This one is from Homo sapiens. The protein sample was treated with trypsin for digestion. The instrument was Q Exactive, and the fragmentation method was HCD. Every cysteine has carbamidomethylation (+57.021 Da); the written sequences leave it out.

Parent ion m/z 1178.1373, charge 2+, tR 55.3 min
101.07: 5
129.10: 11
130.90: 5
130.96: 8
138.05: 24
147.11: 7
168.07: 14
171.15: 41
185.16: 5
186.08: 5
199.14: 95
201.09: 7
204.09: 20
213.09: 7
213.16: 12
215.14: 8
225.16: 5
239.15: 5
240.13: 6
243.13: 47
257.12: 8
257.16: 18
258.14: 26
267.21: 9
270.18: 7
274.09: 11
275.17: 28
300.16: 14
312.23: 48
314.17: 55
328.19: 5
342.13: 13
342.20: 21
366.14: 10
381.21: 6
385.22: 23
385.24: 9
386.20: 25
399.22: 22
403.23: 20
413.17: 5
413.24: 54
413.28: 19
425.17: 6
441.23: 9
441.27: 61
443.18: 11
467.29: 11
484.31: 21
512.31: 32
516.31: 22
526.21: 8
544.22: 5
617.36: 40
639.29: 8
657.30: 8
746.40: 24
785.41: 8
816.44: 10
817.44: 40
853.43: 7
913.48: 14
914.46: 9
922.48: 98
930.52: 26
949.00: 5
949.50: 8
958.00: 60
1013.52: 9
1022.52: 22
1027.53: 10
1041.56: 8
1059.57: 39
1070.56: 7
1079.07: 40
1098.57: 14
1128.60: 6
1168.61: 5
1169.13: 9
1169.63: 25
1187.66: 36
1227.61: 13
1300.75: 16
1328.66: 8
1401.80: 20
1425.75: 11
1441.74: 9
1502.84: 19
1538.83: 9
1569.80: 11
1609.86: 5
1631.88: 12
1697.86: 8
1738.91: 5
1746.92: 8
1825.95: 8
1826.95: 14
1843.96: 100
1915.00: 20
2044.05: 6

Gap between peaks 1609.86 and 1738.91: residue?
The gap is 129.05, which matches glutamate (E), residue mass 129.04.

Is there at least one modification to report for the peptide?
None.

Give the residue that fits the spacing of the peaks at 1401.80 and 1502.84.
That is a gap of 101.04, so it matches threonine (T) (residue mass 101.05).

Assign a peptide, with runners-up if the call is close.
VVLEAPDETTLKELAETLQQK, 99%

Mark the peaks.
101.07 -> Q immonium; 129.10 -> y1-18; 147.11 -> y1; 171.15 -> a2; 185.16 -> internal-VL-28; 199.14 -> b2; 201.09 -> internal-EA; 213.09 -> internal-PD; 213.16 -> internal-VL; 215.14 -> internal-TL; 243.13 -> internal-LE; 257.12 -> internal-QQ; 257.16 -> y2-18; 258.14 -> y2-17; 275.17 -> y2; 312.23 -> b3; 314.17 -> internal-LEA; 342.13 -> internal-PDE; 342.20 -> internal-VLE; 385.22 -> y3-18; 386.20 -> y3-17; 403.23 -> y3; 413.24 -> internal-VLEA; 413.28 -> a4; 441.27 -> b4; 443.18 -> internal-PDET; 484.31 -> a5; 512.31 -> b5; 516.31 -> y4; 544.22 -> internal-PDETT; 617.36 -> y5; 657.30 -> internal-PDETTL; 746.40 -> y6; 816.44 -> y14^2+; 817.44 -> y7; 853.43 -> b8; 922.48 -> y16^2+; 930.52 -> y8; 949.00 -> y17-18^2+; 949.50 -> y17-17^2+; 958.00 -> y17^2+; 1013.52 -> y18-18^2+; 1022.52 -> y18^2+; 1041.56 -> y9-18; 1059.57 -> y9; 1070.56 -> y19-17^2+; 1079.07 -> y19^2+; 1128.60 -> y20^2+; 1168.61 -> b11; 1169.13 -> precursor-18^2+; 1169.63 -> precursor-17^2+; 1187.66 -> y10; 1300.75 -> y11; 1401.80 -> y12; 1425.75 -> b13; 1502.84 -> y13; 1538.83 -> b14; 1609.86 -> b15; 1631.88 -> y14; 1738.91 -> b16; 1746.92 -> y15; 1825.95 -> y16-18; 1826.95 -> y16-17; 1843.96 -> y16; 1915.00 -> y17; 2044.05 -> y18

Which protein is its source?
Putative peptidyl-tRNA hydrolase PTRHD1 (PTRHD1, Q6GMV3), residues 81 to 101.

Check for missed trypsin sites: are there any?
1 left uncut: after K12.